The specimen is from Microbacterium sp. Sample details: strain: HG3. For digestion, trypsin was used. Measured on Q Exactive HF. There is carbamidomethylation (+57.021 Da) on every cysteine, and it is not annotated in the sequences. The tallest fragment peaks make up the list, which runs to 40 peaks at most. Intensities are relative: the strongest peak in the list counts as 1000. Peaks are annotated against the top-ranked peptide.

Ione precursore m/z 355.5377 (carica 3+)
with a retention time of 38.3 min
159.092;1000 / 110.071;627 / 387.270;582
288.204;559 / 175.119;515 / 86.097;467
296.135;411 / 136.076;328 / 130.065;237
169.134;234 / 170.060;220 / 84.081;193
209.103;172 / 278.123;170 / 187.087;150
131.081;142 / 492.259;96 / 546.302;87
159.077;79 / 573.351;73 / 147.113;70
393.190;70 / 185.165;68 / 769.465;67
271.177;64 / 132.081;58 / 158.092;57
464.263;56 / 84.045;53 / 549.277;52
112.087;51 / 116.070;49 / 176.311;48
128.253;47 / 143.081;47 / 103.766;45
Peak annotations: 175.119 (y1), 288.204 (y2), 387.270 (y3), 573.351 (y4), 769.465 (y6), 159.077 (b2), 296.135 (b3), 393.190 (b4), 492.259 (b5), 158.092 (y1-NH3), 271.177 (y2-NH3), 278.123 (b3-H2O), 131.081 (a2), 464.263 (a5), 209.103 (int(AH)), 86.097 (L/I immonium), 110.071 (H immonium), 112.087 (R-NH3 immonium), 159.092 (W immonium)
Sequence: SAHPVWVIR (99%)
Modified residues: none | Precursor error: -1.3 ppm | Share of listed intensity explained: 73% | Residues the ladder does not order: S1-A2